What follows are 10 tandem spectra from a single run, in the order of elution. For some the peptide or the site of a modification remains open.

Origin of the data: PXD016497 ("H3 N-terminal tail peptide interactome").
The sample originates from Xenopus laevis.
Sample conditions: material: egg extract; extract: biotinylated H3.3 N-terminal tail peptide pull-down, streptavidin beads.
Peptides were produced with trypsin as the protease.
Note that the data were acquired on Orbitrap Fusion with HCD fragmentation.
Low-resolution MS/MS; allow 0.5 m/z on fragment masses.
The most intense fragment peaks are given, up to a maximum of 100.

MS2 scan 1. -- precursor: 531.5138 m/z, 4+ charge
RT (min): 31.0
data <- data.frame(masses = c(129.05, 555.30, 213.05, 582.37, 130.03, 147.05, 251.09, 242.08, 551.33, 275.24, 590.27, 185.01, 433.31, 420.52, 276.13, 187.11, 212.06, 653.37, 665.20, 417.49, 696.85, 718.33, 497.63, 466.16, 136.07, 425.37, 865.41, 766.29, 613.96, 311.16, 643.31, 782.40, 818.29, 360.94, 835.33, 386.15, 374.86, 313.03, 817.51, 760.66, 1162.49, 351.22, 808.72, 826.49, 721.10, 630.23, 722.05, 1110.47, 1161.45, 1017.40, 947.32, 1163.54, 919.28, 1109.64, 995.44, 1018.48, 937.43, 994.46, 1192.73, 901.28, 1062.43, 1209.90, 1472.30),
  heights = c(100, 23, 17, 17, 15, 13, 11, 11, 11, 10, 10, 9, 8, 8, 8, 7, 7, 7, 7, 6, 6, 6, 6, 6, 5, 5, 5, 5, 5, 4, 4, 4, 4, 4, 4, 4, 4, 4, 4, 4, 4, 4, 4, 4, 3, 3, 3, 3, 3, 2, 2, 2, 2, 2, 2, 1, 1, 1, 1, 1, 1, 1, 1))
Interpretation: no peptide assigned

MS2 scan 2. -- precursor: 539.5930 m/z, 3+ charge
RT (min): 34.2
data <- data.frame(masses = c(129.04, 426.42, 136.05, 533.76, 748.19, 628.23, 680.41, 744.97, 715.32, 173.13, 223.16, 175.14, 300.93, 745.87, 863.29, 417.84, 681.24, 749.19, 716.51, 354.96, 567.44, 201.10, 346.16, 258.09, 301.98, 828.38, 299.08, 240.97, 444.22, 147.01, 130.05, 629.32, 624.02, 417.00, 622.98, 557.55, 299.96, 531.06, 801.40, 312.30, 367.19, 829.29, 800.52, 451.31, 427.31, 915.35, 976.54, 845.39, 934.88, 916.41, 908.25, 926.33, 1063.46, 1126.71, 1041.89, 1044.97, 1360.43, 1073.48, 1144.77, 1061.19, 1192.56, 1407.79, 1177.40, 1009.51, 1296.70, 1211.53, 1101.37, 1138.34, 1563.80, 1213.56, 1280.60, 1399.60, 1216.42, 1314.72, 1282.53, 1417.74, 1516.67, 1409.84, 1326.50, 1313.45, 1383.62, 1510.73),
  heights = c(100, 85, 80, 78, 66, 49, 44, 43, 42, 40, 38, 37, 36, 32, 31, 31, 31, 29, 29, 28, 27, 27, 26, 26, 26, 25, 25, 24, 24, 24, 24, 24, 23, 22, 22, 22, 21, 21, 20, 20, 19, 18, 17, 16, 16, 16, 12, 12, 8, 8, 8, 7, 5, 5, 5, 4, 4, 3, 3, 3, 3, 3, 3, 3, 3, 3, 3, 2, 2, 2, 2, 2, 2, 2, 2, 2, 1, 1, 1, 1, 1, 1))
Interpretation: none found

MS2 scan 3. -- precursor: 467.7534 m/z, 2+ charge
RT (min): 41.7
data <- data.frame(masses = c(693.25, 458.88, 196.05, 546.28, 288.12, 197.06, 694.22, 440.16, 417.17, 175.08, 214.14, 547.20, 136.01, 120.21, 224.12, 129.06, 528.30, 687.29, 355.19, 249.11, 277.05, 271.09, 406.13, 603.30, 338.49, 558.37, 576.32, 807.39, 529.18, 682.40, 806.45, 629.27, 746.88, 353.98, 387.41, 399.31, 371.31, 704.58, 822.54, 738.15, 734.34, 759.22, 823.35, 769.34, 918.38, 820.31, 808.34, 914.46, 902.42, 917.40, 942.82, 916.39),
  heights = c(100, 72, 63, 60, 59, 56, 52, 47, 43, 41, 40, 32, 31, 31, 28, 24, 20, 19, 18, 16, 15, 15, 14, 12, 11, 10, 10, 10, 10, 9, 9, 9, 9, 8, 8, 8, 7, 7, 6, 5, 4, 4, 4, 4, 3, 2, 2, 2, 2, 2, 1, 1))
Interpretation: QLFEELR
P(correct): 0.99
PTMs: none; Molecular formula: C42H67N11O13; Monoisotopic mass: 933.4920 Da; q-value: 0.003
Interpreted peaks:
120.21 → immonium F
175.08 → y(1)
214.14 → a(2)
224.12 → b(2)-H2O
271.09 → y(2)-NH3
288.12 → y(2)
371.31 → b(3)-H2O
399.31 → y(3)-H2O
417.17 → y(3)
458.88 → precursor-H2O²⁺
528.30 → y(4)-H2O
546.28 → y(4)
629.27 → b(5)-H2O
693.25 → y(5)
694.22 → y(5) iso1
806.45 → y(6)

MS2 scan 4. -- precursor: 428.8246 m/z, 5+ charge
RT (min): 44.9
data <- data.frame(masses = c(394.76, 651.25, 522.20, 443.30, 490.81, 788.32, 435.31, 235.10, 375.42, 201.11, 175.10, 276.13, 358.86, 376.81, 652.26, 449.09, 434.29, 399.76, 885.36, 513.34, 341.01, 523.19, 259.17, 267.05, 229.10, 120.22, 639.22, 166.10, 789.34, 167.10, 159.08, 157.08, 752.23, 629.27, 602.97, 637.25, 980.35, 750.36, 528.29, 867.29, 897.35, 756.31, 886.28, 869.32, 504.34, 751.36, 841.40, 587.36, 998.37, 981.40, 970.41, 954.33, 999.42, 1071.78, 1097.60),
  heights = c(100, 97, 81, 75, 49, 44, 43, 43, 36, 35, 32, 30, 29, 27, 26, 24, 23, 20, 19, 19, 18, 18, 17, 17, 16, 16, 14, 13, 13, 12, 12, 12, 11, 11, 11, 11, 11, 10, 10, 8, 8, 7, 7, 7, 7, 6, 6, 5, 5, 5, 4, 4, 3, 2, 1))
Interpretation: LDLHRDFTVASPHEFVTR
P(correct): 0.99
PTMs: none; Molecular formula: C96H146N28O28; Monoisotopic mass: 2139.0861 Da; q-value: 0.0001
Interpreted peaks:
157.08 → y(1)-H2O
175.10 → y(1)
201.11 → a(2)
229.10 → b(2)
259.17 → y(2)-NH3
276.13 → y(2)
394.76 → y(6)²⁺
443.30 → y(7)²⁺
449.09 → b(7)²⁺
504.34 → y(4)-H2O
513.34 → y(9)-H2O²⁺
522.20 → y(4)
523.19 → y(4) iso1
651.25 → y(5)
652.26 → y(5) iso1
750.36 → b(6)
788.32 → y(6)
789.34 → y(6) iso1
867.29 → y(7)-H2O
869.32 → a(7)
885.36 → y(7)
886.28 → y(7) iso1
897.35 → b(7)
954.33 → y(8)-H2O
970.41 → a(8)
980.35 → b(8)-H2O
998.37 → b(8)
999.42 → b(8) iso1
1097.60 → b(9)

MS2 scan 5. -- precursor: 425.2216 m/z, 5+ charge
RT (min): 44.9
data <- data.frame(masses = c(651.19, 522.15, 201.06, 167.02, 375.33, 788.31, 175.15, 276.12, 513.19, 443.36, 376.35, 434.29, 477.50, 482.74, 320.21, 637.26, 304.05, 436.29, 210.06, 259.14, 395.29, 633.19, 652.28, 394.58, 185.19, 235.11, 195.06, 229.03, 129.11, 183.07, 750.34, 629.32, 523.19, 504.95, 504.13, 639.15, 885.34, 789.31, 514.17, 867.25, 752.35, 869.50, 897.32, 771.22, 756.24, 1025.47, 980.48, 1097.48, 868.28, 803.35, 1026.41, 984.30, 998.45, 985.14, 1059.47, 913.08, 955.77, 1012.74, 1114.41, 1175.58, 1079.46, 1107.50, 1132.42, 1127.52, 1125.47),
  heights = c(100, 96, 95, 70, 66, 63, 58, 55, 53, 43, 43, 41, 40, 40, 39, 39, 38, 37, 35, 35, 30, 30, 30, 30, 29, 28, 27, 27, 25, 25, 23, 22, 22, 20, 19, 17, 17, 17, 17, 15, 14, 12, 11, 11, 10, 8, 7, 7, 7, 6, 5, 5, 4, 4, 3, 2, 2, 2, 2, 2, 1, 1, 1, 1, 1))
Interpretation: QGQPVEIERTSFIDFVEK
P(correct): 0.95
PTMs: none; Molecular formula: C95H148N24O31; Monoisotopic mass: 2121.0742 Da; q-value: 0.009
Interpreted peaks:
129.11 → y(1)-H2O
276.12 → y(2)
375.33 → y(3)
504.13 → y(4)-H2O
522.15 → y(4)
523.19 → y(4) iso1
637.26 → y(5)
639.15 → b(6)
750.34 → y(6)
752.35 → b(7)
897.32 → y(7)
984.30 → y(8)
985.14 → y(8) iso1

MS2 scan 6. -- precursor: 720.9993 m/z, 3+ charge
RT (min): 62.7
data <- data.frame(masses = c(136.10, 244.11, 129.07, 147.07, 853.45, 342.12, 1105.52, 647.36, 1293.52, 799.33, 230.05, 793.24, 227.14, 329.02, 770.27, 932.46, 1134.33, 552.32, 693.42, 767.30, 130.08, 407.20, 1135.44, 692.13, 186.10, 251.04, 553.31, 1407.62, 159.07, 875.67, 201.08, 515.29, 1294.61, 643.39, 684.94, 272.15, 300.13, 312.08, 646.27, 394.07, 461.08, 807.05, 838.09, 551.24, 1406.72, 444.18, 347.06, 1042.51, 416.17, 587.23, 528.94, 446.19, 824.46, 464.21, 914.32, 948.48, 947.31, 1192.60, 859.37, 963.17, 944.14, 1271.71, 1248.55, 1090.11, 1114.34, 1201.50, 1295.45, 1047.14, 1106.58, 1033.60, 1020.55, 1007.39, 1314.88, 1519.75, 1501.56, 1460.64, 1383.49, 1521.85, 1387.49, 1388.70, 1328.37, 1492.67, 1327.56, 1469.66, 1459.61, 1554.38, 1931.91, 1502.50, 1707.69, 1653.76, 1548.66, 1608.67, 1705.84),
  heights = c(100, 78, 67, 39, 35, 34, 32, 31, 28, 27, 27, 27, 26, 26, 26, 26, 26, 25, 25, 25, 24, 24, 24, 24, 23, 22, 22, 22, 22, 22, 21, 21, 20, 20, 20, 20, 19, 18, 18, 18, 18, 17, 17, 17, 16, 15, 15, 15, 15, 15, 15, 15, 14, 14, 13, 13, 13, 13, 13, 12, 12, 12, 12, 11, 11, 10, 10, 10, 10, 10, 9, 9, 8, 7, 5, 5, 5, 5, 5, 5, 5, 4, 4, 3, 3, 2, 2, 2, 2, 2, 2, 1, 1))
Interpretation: GKYDDITPEDIM(+15.99)SAAMYPK
P(correct): 0.95
PTMs: oxidation on M12; Molecular formula: C94H145N21O33S2; Monoisotopic mass: 2159.9755 Da; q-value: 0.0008
Interpreted peaks:
129.07 → y(1)-H2O
136.10 → immonium Y
147.07 → y(1)
186.10 → b(2)
227.14 → y(2)-NH3
244.11 → y(2)
407.20 → y(3)
446.19 → b(4)-H2O or b(8)²⁺
464.21 → b(4)
684.94 → y(12)²⁺
692.13 → b(6)
767.30 → y(7)
793.24 → b(7)
914.32 → y(8)
1134.33 → b(10)
1469.66 → y(13)

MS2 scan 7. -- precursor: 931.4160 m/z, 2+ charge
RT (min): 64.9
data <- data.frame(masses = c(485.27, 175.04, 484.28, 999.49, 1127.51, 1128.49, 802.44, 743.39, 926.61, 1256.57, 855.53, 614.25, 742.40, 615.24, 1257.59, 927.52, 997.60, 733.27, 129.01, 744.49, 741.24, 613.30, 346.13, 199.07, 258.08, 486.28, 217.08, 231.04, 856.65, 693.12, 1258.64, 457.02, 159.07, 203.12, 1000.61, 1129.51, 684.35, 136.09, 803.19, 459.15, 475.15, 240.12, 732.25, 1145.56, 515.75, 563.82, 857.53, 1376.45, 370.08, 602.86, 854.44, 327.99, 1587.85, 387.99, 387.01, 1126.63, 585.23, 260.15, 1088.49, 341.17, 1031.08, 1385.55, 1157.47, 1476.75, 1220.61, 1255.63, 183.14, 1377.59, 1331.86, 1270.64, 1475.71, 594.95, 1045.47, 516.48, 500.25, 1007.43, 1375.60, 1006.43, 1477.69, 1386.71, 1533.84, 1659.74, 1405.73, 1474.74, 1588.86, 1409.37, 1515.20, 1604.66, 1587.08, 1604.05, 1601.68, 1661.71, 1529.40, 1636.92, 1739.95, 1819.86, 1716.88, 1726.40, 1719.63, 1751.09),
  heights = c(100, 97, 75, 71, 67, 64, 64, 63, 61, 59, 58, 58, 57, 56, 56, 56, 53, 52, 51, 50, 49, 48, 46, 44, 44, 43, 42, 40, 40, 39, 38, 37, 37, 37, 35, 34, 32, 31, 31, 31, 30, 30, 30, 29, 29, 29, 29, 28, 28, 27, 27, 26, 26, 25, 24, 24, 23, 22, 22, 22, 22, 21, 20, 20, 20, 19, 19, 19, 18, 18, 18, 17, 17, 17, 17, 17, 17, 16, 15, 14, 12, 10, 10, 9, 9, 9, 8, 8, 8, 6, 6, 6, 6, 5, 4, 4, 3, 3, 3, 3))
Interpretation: no peptide assigned

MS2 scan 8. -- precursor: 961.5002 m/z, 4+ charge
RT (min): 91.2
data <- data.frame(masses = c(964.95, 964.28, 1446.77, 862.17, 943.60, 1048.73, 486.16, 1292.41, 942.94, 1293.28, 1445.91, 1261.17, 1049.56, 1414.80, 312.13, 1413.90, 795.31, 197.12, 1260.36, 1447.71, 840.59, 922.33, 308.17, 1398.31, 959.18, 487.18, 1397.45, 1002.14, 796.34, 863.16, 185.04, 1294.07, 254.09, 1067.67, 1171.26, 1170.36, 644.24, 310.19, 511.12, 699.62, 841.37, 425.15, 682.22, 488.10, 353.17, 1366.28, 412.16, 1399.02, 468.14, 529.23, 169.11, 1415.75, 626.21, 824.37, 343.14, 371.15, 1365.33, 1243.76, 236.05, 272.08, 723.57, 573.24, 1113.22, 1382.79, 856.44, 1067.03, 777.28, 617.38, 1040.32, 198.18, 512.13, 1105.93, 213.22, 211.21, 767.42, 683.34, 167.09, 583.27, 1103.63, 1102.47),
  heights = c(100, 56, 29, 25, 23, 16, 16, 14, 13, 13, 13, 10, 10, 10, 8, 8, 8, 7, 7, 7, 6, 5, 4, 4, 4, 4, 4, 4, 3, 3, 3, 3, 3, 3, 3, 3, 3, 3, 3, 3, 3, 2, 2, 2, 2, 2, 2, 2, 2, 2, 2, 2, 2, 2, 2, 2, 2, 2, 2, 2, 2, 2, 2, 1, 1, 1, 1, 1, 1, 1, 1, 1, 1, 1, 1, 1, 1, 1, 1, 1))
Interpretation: ASPSSVDPVIPPIPM(+15.99)NEPPPGFRDILLREGPEGFAK
P(correct): 0.90
PTMs: oxidation on M15; Molecular formula: C174H272N44O52S; Monoisotopic mass: 3841.9713 Da; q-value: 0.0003
Interpreted peaks:
644.24 → b(7)
699.62 → y(19)³⁺
840.59 → b(9)
862.17 → y(23)³⁺
964.28 → y(26)³⁺
1002.14 → y(27)³⁺
1048.73 → y(19)²⁺ or b(21)²⁺
1067.67 → y(29)³⁺
1170.36 → y(21)²⁺
1292.41 → y(23)²⁺
1397.45 → y(25)²⁺
1445.91 → y(26)²⁺

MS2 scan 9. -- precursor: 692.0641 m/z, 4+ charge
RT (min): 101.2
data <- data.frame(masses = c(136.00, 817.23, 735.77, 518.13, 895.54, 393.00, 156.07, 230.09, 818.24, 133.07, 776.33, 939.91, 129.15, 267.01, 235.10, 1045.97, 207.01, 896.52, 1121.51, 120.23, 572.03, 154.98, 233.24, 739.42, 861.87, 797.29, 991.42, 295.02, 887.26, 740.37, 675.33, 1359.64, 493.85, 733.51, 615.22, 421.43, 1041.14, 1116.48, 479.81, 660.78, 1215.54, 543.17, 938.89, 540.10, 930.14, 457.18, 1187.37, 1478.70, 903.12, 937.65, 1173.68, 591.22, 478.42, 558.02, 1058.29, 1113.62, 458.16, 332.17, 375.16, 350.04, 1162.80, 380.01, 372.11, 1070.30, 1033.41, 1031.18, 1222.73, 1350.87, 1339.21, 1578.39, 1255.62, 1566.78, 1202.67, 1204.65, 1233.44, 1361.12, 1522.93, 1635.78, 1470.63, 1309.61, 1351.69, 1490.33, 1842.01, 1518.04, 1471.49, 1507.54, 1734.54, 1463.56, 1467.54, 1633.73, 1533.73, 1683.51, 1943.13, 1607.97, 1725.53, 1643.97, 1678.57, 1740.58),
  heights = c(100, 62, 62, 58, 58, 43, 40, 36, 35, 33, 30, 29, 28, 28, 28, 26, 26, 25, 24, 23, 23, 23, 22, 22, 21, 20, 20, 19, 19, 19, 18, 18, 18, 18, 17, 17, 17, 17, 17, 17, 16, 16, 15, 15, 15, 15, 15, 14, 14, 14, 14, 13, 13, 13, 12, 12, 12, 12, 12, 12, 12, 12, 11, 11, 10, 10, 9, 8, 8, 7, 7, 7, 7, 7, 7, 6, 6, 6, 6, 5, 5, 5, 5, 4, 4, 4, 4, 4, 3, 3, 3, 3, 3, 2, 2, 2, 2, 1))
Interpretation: not identified

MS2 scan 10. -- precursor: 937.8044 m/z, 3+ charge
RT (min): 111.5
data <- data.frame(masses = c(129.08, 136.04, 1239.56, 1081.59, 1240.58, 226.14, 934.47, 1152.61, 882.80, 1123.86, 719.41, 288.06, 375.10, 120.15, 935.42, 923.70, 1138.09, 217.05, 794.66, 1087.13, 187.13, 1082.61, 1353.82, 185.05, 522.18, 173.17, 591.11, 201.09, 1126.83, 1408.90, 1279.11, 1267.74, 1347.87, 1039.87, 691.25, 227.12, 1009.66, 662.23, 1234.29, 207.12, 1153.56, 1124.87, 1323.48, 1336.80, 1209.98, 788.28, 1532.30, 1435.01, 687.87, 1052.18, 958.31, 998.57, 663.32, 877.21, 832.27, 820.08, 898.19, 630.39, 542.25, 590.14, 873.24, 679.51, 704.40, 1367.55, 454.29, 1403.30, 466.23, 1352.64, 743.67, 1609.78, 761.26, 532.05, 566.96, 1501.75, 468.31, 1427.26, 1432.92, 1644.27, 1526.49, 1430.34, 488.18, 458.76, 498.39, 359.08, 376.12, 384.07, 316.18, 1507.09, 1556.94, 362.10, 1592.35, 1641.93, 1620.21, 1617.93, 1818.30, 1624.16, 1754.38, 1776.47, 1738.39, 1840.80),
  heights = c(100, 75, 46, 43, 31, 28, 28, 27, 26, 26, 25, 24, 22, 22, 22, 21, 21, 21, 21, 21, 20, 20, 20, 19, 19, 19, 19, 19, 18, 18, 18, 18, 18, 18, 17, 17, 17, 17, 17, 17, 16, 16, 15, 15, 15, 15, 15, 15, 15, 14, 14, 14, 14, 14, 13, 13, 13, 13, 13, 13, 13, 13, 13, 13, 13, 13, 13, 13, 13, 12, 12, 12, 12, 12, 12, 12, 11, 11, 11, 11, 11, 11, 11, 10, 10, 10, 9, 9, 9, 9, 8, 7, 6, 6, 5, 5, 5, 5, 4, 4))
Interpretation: none found